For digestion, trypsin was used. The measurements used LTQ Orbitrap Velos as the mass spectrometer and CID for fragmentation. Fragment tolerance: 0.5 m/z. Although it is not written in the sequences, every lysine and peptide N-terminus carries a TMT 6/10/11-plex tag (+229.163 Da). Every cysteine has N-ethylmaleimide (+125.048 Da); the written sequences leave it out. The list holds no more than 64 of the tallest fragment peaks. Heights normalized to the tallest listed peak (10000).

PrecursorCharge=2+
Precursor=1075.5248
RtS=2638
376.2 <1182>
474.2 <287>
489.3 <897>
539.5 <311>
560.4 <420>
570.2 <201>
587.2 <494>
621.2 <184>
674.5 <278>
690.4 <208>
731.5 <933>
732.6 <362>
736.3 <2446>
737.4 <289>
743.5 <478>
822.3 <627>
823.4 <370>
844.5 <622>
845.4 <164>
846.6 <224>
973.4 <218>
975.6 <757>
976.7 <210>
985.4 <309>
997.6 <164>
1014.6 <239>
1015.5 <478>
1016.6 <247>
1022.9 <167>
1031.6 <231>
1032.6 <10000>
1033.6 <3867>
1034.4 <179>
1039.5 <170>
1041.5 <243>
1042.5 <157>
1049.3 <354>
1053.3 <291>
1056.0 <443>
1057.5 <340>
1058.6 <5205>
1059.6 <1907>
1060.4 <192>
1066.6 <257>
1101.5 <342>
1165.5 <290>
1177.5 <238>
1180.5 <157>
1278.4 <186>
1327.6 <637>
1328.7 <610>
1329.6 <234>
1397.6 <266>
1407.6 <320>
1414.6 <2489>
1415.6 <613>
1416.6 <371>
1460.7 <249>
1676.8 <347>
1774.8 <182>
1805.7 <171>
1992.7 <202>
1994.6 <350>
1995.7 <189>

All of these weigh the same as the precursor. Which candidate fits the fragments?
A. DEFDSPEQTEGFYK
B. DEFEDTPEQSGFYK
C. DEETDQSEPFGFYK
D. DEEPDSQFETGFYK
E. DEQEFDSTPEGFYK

Option A, DEFDSPEQTEGFYK.

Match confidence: almost certain
Peak labels: y1 376.2 | b2 474.2 | y2 539.5 | b4 736.3 | b4 isotope 737.4 | y4 743.5 | y6 973.4 | b7 1049.3 | precursor-H2O 2+ 1066.6 | y7 1101.5 | b8 1177.5 | y9 1327.6 | y9 isotope 1328.7 | y10-NH3 1397.6 | b10 1407.6 | y10 1414.6 | y10 isotope 1415.6 | y12 1676.8 | b13 1774.8 | y13 1805.7